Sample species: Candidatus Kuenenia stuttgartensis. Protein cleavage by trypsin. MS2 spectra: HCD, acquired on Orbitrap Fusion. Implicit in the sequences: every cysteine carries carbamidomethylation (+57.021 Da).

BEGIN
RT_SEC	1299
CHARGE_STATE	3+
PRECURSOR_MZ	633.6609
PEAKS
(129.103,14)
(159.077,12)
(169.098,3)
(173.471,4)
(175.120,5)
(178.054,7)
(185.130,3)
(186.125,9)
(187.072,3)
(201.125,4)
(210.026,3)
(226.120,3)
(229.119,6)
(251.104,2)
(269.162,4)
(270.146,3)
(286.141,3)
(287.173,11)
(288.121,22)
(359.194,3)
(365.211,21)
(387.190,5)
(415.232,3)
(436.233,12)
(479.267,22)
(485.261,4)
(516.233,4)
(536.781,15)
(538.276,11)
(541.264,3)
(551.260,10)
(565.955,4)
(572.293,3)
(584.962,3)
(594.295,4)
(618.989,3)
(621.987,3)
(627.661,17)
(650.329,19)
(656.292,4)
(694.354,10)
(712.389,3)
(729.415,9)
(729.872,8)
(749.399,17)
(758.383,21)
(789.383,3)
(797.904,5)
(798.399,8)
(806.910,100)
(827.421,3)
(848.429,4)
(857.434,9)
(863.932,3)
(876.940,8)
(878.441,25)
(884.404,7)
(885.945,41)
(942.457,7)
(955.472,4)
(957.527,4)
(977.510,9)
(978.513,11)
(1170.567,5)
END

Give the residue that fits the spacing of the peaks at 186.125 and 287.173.
The residue mass of threonine (T) is 101.048, which matches the gap of 101.048.

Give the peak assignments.
int. GT at 159.077, b2-NH3 at 169.098, y1 at 175.120, b2 at 186.125, int. SI at 201.125, int. PGA at 226.120, int. ID at 229.119, b3-H2O at 269.162, b3-NH3 at 270.146, b3 at 287.173, y6 2+ at 365.211, int. ASID at 387.190, y8 2+ at 479.267, y4-NH3 at 485.261, y9 2+ at 536.781, y15 3+ at 538.276, int. PGASID at 541.264, y10 2+ at 594.295, precursor-H2O 3+ at 627.661, y12 2+ at 694.354, y6 at 729.415, y13 2+ at 729.872, y14 2+ at 758.383, y15-H2O 2+ at 797.904, y15-NH3 2+ at 798.399, y15 2+ at 806.910, y16-H2O 2+ at 848.429, y16 2+ at 857.434, y17-H2O 2+ at 876.940, y17 2+ at 885.945, b10 at 942.457, y8 at 957.527, b12 at 1170.567

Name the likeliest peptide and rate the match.
1. KGTPGASIDDIDNLGNRR: 99%